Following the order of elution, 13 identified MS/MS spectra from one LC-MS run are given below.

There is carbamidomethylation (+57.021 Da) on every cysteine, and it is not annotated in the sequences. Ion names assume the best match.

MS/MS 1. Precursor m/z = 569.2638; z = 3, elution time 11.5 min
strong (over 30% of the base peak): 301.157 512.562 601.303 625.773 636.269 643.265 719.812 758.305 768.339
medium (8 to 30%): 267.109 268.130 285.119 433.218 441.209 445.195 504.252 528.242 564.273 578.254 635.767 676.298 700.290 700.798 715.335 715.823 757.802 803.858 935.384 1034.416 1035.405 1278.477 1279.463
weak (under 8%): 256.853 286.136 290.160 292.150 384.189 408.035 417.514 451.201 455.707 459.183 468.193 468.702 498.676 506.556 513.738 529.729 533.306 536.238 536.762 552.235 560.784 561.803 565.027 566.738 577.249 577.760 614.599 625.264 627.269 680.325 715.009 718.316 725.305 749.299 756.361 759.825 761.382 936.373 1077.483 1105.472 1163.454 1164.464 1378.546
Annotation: 433.22 -> y5, 504.25 -> y6 +A, 601.30 -> y7 +P, 301.16 -> y7^2, 455.71 -> y10^2 +E[Cation:Na]SA, 577.25 -> y13^2 +AGD, 625.77 -> y14^2 +P, 676.30 -> y15^2 +T, 719.81 -> y16^2 +S, 768.34 -> y17^2 +P, 512.56 -> y17^3, 803.86 -> y18^2 +A, 536.24 -> y18^3, 1105.47 -> b12, 292.15 -> y7-H2O^2, 759.83 -> y17-NH3^2, 1077.48 -> a12
Possible peptides: {"VAPSTPAGDESAPASGGGR, carrying a sodium ion in place of a proton (+21.982 Da) at an undetermined site": "high"}

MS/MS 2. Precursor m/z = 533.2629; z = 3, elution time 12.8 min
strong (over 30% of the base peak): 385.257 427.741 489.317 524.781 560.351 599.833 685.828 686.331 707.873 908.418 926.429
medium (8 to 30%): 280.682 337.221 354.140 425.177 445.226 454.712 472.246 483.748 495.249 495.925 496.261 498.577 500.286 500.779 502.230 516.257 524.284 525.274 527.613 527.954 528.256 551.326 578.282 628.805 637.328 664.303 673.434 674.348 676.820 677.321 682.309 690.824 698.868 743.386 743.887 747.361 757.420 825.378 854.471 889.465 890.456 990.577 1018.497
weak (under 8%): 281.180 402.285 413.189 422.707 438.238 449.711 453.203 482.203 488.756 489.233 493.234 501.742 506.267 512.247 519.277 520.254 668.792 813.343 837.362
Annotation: 438.24 -> y4, 551.33 -> y5 +L, 889.47 -> y9, 445.23 -> y9^2, 1018.50 -> y10 +E, 578.28 -> y11^2 +H, 628.81 -> y12^2 +T, 685.83 -> y13^2 +N, 495.25 -> y14^3 +I, 676.82 -> y13-H2O^2, 677.32 -> y13-NH3^2, 686.33 -> y13^2 iso1
Possible peptides: {"NINTHEGGSHLSGFK": "high"}
Order taken from the database: G7-H10, S12-K15

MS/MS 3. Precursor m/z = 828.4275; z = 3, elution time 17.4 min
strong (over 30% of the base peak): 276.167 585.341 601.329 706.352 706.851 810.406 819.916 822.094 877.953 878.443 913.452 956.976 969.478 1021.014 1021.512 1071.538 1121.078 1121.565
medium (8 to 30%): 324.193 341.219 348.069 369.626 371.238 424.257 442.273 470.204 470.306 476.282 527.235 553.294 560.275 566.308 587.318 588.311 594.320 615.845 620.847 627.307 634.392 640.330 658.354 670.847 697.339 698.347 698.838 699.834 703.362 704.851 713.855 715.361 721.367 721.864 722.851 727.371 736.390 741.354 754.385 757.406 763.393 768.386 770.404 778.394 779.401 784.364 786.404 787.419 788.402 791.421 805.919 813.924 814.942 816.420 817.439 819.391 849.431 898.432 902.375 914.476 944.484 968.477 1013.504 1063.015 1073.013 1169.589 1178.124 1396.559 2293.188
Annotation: 658.35 -> y6, 757.41 -> y7 +V, 670.85 -> y13^2, 721.37 -> y14^2 +T, 778.39 -> y15^2 +N, 813.92 -> y16^2 +A, 849.43 -> y17^2 +A, 877.95 -> y18^2 +G, 913.45 -> y19^2 +A, 956.98 -> y20^2 +S, 1071.54 -> y22^2 +TQ, 1121.08 -> y23^2 +V, 341.22 -> b3 +QLV, 442.27 -> b4 +T, 721.86 -> b15^2, 805.92 -> b17^2 +AP, 1021.01 -> b21^2, 1063.02 -> y22-NH3^2, 324.19 -> b3-NH3, 424.26 -> b4-H2O, 553.29 -> b5-NH3, 640.33 -> b6-NH3, 768.39 -> b8-NH3, 822.09 -> precursor-H2O^3, 1021.51 -> b21^2 iso1
Possible peptides: {"QLVTQSAGAANTSGRAPDVSEPAVR at M+1": "very high"}
Order taken from the database: Q1-L2, S13-R15, A16-P17, S20-E21, P22-R25

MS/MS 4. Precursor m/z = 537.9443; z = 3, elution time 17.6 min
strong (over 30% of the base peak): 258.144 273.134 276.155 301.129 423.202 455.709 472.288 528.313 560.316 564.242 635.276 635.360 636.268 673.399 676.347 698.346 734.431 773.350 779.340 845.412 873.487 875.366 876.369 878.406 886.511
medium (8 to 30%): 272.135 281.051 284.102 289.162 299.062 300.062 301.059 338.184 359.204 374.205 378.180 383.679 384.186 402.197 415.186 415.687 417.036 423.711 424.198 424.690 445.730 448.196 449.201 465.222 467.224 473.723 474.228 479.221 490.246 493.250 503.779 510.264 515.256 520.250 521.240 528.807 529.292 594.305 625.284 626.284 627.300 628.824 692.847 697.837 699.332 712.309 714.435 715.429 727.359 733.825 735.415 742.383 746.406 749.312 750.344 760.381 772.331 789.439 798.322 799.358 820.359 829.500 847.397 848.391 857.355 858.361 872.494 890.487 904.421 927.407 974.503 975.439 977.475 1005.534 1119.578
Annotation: 359.20 -> y3 +RPS, 472.29 -> y4 +I, 635.36 -> y5 +Y, 1005.53 -> y9, 1119.58 -> y10 +N, 628.82 -> y11^2 +H, 692.85 -> y13^2 +AG, 742.38 -> y14^2 +V, 493.25 -> b6, 779.34 -> b9 +NDG, 878.41 -> b10 +V, 977.48 -> b11 +V, 872.49 -> y8-H2O, 873.49 -> y8-NH3, 338.18 -> b5-H2O
Possible peptides: {"GAVAGHNDGVVYIRPS": "very high"}
Order taken from the database: G1-A2, A4-G5, D8-G9, R14-S16

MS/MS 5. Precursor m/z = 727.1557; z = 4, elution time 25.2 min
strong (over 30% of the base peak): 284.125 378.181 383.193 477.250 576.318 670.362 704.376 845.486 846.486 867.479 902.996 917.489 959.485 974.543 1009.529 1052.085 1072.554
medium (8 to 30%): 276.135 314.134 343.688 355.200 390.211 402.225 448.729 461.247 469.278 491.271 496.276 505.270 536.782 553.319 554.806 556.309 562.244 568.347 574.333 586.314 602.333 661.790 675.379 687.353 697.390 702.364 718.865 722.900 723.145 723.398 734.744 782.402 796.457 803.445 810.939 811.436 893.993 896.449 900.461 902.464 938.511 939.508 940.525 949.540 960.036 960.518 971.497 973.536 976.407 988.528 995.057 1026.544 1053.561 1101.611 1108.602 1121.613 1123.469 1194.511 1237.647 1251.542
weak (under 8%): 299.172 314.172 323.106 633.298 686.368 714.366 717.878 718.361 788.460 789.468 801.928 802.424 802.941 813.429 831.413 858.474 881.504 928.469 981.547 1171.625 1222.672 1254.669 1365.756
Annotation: 378.18 -> y3 +CAK, 477.25 -> y4 +V, 576.32 -> y5 +V, 704.38 -> y6 +Q, 803.45 -> y7 +V, 402.23 -> y7^2, 917.49 -> y8 +N, 988.53 -> y9 +A, 1101.61 -> y10 +L, 469.28 -> b4, 556.31 -> b5 +S, 782.40 -> b7 +PE, 896.45 -> b9 +GG, 448.73 -> b9^2, 1009.53 -> b10 +I, 505.27 -> b10^2, 1108.60 -> b11 +V, 554.81 -> b11^2, 1237.65 -> b12 +E, 810.94 -> b16^2, 867.48 -> b17^2 +I, 903.00 -> b18^2 +A, 602.33 -> b18^3, 995.06 -> b20^2 +LA, 1052.09 -> b21^2 +N, 734.74 -> b22^3 +V, 687.35 -> y6-NH3, 900.46 -> y8-NH3, 971.50 -> y9-NH3, 940.53 -> y18-NH3^2, 383.19 -> b7-NH3^2, 801.93 -> b16-H2O^2, 802.42 -> b16-NH3^2, 858.47 -> b17-H2O^2, 893.99 -> b18-H2O^2, 722.90 -> precursor-NH3^4, 284.13 -> int. PEG, 299.17 -> int. LAN, 314.13 -> int. SPE, 355.20 -> int. EKP, 723.15 -> precursor-NH3^4 iso1, 723.40 -> precursor-NH3^4 iso2, 811.44 -> b16^2 iso1
Possible peptides: {"K[Methyl]TPQSPEGGIVEKPGTIALANVQVVCAK": "high"}
Order taken from the database: K1-Q4, P6-E7, K13-T16, C26-K28

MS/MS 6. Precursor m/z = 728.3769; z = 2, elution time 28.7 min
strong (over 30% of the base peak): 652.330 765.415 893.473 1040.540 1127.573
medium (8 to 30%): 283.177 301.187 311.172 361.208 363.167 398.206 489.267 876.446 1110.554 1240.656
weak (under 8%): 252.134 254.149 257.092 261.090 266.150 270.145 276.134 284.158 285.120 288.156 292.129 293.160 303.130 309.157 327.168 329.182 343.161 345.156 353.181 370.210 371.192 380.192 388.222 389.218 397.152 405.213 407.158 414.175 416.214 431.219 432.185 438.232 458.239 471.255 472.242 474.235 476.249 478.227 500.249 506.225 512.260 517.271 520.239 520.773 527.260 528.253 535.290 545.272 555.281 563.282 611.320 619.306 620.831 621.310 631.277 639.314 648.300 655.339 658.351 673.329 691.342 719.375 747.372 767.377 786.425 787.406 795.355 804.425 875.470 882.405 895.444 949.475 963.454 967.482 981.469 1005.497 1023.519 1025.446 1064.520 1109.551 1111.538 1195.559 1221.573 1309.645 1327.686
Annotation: 361.21 -> y3 +DVK, 489.27 -> y4 +Q, 652.33 -> y5 +Y, 765.42 -> y6 +L, 893.47 -> y7 +Q, 1040.54 -> y8 +F, 520.77 -> y8^2, 1127.57 -> y9 +S, 1240.66 -> y10 +L, 620.83 -> y10^2, 1327.69 -> y11 +S, 329.18 -> b4, 416.21 -> b5 +S, 563.28 -> b6 +F, 691.34 -> b7 +Q, 804.43 -> b8 +L, 967.48 -> b9 +Y, 1309.65 -> b12 +QDV, 471.26 -> y4-H2O, 472.24 -> y4-NH3, 875.47 -> y7-H2O, 876.45 -> y7-NH3, 438.23 -> y7-H2O^2, 1023.52 -> y8-NH3, 512.26 -> y8-NH3^2, 1110.55 -> y9-NH3, 555.28 -> y9-H2O^2, 655.34 -> y11-H2O^2, 311.17 -> b4-H2O, 398.21 -> b5-H2O, 545.27 -> b6-H2O, 673.33 -> b7-H2O, 787.41 -> b8-NH3, 949.48 -> b9-H2O, 301.19 -> a4, 388.22 -> a5, 535.29 -> a6, 719.38 -> precursor-H2O^2, 270.15 -> int. SLS-H2O, 276.13 -> int. FQ, 288.16 -> int. SLS, 292.13 -> int. YQ, 343.16 -> int. QDV, 345.16 -> int. SFQ-H2O, 363.17 -> int. SFQ, 389.22 -> int. FQL, 405.21 -> int. QLY, 407.16 -> int. YQD, 476.25 -> int. LSFQ, 506.23 -> int. YQDV, 520.24 -> int. LYQD
Possible peptides: {"GASLSFQLYQDVK": "very high"}
Order taken from the database: G1-A2, D11-V12

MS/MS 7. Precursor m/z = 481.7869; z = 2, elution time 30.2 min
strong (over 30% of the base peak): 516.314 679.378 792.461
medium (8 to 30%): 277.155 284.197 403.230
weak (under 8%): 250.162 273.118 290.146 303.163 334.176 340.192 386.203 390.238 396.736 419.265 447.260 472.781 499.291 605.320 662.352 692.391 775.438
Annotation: 290.15 -> y2 +DR, 403.23 -> y3 +L, 516.31 -> y4 +L, 679.38 -> y5 +Y, 340.19 -> y5^2, 792.46 -> y6 +I, 396.74 -> y6^2, 284.20 -> b3 +GII, 447.26 -> b4 +Y, 273.12 -> y2-NH3, 386.20 -> y3-NH3, 499.29 -> y4-NH3, 662.35 -> y5-NH3, 775.44 -> y6-NH3, 419.27 -> a4, 472.78 -> precursor-H2O^2, 277.16 -> int. IY, 390.24 -> int. IIY
Possible peptides: {"GIIYLLDR": "very high"}
Order taken from the database: G1-I2, D7-R8

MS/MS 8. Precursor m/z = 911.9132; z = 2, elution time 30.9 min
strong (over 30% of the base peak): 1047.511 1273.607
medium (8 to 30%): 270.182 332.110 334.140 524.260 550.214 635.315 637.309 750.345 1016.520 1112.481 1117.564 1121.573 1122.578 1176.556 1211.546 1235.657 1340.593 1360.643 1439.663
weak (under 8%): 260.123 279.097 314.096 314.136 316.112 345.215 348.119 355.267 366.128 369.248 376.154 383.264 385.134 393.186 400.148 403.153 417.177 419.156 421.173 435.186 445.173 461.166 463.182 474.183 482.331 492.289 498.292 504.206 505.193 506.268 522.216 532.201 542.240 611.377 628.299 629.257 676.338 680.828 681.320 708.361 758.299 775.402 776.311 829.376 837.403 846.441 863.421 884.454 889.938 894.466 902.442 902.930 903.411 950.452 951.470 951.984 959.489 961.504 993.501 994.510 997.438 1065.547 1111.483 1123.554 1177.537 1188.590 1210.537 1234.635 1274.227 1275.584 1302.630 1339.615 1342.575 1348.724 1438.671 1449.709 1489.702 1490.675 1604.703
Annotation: 393.19 -> y2 +W[Dioxidation]R, 506.27 -> y3 +L, 635.32 -> y4 +E, 750.35 -> y5 +D, 863.42 -> y6 +L, 950.45 -> y7 +S, 1047.51 -> y8 +P, 524.26 -> y8^2, 1176.56 -> y9 +E, 1273.61 -> y10 +P, 637.31 -> y10^2, 1360.64 -> y11 +S, 680.83 -> y11^2, 1489.70 -> y12 +E, 1604.70 -> y13 +D, 334.14 -> b3 +FAD, 463.18 -> b4 +E, 550.21 -> b5 +S, 776.31 -> b7 +PE, 628.30 -> y10-H2O^2, 829.38 -> y14-H2O^2, 445.17 -> b4-H2O, 532.20 -> b5-H2O, 629.26 -> b6-H2O, 758.30 -> b7-H2O, 435.19 -> a4, 522.22 -> a5, 903.41 -> precursor-NH3^2, 314.10 -> int. DES-H2O, 314.14 -> int. ESP, 316.11 -> int. ADE, 332.11 -> int. DES
Possible peptides: {"FADESPEPSLDELW[Dioxidation]R": "high"}
Order taken from the database: F1-A2, W14-R15

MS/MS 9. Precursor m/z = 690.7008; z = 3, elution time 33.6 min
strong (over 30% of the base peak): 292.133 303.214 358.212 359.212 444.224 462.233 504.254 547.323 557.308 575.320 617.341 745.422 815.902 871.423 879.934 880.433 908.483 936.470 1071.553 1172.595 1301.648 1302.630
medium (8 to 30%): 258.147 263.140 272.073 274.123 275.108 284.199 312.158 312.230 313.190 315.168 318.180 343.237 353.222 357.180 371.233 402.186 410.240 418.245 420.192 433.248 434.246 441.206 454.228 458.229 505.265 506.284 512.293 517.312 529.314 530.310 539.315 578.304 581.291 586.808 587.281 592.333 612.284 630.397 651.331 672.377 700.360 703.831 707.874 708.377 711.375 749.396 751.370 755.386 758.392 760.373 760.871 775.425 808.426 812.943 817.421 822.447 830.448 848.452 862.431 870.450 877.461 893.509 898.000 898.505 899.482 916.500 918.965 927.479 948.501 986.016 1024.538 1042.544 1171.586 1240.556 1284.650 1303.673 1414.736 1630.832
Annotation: 303.21 -> y2 +KR, 418.25 -> y3 +D, 517.31 -> y4 +V, 630.40 -> y5 +L, 745.42 -> y6 +D, 908.48 -> y7 +Y, 1071.55 -> y8 +Y, 1172.60 -> y9 +T, 586.81 -> y9^2, 1301.65 -> y10 +E, 651.33 -> y10^2, 1414.74 -> y11 +L, 707.87 -> y11^2, 758.39 -> y12^2 +T, 1630.83 -> y13 +D, 815.90 -> y13^2, 879.93 -> y14^2 +Q, 936.47 -> y15^2 +L, 986.02 -> y16^2 +V, 312.23 -> b3 +VVL, 898.51 -> b8, 948.50 -> b16^2, 749.40 -> y12-H2O^2, 871.42 -> y14-NH3^2, 927.48 -> y15-H2O^2, 357.18 -> int. LQD, 458.23 -> int. LQDT, 708.38 -> y11^2 iso1, 880.43 -> y14^2 iso1
Possible peptides: {"VVLQDTLETYYDLVDKR": "high"}
Order taken from the database: none

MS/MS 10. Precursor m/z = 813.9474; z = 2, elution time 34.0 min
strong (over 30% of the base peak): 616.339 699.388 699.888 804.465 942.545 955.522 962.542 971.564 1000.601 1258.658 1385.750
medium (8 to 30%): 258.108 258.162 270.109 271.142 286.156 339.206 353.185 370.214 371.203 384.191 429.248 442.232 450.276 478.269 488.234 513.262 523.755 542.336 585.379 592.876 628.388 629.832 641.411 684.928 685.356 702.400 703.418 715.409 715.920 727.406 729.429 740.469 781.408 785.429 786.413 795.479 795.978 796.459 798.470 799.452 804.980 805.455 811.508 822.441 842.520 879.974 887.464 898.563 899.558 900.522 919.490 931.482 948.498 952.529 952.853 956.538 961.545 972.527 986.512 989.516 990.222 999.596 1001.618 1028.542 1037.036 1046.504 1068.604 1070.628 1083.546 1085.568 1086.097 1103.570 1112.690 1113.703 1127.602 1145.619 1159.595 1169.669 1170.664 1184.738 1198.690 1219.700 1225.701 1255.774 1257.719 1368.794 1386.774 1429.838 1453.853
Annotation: 429.25 -> y4, 542.34 -> y5 +L, 641.41 -> y6 +V, 740.47 -> y7 +V, 811.51 -> y8 +A, 942.55 -> y9 +M, 1170.66 -> y11 +DI, 1385.75 -> y13 +QS, 370.21 -> b3 +LQQ, 685.36 -> b6 +SDI, 986.51 -> b9 +MAV, 1085.57 -> b10 +V, 353.19 -> b3-NH3
Possible peptides: {"LQQSDIMAVVLANKP": "high"}
Order taken from the database: L1-Q2, D5-I6, A12-P15

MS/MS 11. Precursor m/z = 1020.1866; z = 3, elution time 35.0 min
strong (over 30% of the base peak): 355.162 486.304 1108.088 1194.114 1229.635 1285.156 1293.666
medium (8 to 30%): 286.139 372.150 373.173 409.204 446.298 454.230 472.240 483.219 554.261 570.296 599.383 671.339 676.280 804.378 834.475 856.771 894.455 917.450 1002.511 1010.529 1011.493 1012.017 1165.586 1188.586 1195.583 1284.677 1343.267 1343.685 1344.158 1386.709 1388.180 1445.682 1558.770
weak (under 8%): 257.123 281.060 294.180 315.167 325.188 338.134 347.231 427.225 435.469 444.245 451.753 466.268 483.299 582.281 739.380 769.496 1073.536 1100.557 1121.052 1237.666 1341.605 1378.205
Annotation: 347.23 -> y3 +LSK, 446.30 -> y4 +V, 834.48 -> y8, 1108.09 -> y20^2, 1165.59 -> y21^2 +D, 1194.11 -> y22^2 +G, 1229.64 -> y23^2 +A, 1293.67 -> y24^2 +Q, 1386.71 -> y26^2 +SV, 286.14 -> b3 +GEV, 373.17 -> b4 +S, 472.24 -> b5 +V, 671.34 -> b7 +QA, 1284.68 -> y24-H2O^2, 1285.16 -> y24-NH3^2, 1378.21 -> y26-NH3^2, 355.16 -> b4-H2O, 454.23 -> b5-H2O, 582.28 -> b6-H2O, 444.25 -> a5, 257.12 -> int. QAG, 315.17 -> int. SVQ, 372.15 -> int. QAGD
Possible peptides: {"GEVSVQAGDPVEVLLESRENDTGMVVLSK at M+1": "high"}
Order taken from the database: G1-V3, P10-D21, T22-V25, L27-K29

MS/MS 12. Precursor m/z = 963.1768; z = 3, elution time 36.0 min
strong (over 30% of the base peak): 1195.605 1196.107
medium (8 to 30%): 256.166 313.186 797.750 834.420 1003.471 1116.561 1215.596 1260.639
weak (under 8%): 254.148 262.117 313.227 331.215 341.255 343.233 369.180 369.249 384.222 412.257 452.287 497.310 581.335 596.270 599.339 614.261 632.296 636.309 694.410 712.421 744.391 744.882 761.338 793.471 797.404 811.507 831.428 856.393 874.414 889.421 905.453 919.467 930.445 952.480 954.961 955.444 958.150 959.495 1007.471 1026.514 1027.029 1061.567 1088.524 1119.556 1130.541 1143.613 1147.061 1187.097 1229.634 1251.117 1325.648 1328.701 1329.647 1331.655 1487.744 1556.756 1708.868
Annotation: 831.43 -> y7, 959.50 -> y8 +Q, 1143.61 -> y10 +AL, 1331.66 -> y12 +GM, 1708.87 -> y15 +TYL, 1061.57 -> y19^2, 1195.61 -> y22^2 +PGN, 256.17 -> b3 +ALA, 369.25 -> b4 +L, 497.31 -> b5 +Q, 1187.10 -> y22-NH3^2, 1251.12 -> y23-NH3^2, 341.26 -> a4, 313.19 -> int. ALQ, 1196.11 -> y22^2 iso1
Possible peptides: {"ALALQPGNAQTLTYLGMALQGDKQLDR at M+1": "high"}
Order taken from the database: A1-A3, P6-N8, A9-L12, T13-L15, G16-M17, A18-L19, G21-R27

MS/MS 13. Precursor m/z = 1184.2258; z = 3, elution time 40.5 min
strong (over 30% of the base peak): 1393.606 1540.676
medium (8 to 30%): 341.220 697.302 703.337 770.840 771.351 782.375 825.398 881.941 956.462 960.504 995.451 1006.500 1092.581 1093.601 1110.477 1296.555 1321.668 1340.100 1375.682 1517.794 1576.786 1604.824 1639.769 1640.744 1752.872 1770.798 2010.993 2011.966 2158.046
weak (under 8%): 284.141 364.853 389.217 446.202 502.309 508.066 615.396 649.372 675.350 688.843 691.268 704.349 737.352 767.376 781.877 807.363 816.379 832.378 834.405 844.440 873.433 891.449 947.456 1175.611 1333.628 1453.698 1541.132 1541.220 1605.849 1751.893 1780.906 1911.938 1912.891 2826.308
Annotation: 703.34 -> y7, 832.38 -> y8 +E, 995.45 -> y9 +Y, 1110.48 -> y10 +D, 1296.56 -> y11 +W, 1393.61 -> y12 +P, 697.30 -> y12^2, 1540.68 -> y13 +F, 770.84 -> y13^2, 1639.77 -> y14 +V, 1770.80 -> y15 +M, 675.35 -> b7, 1321.67 -> b13, 834.41 -> b17^2, 1780.91 -> b18 +L, 1911.94 -> b19 +M, 956.46 -> b19^2, 2010.99 -> b20 +V, 2158.05 -> b21 +F, 781.88 -> b16-H2O^2, 782.38 -> b16-NH3^2, 825.40 -> b17-H2O^2, 881.94 -> b18-H2O^2, 947.46 -> b19-H2O^2, 284.14 -> int. PW, 446.20 -> int. PGGFS
Possible peptides: {"TKPGGFSPDYSALSTASLMVFPWDYEPSTGDAR": "high"}
Order taken from the database: T1-S7, P8-L13, S14-S17, P27-R33

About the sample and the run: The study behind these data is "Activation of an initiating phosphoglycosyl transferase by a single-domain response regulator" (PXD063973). Organism(s): Myxococcus xanthus DK 1622. Sample details: strain: DK1622 background; material: cells. Enzyme: trypsin. The instrument was Orbitrap Exploris 480, and the fragmentation method was HCD.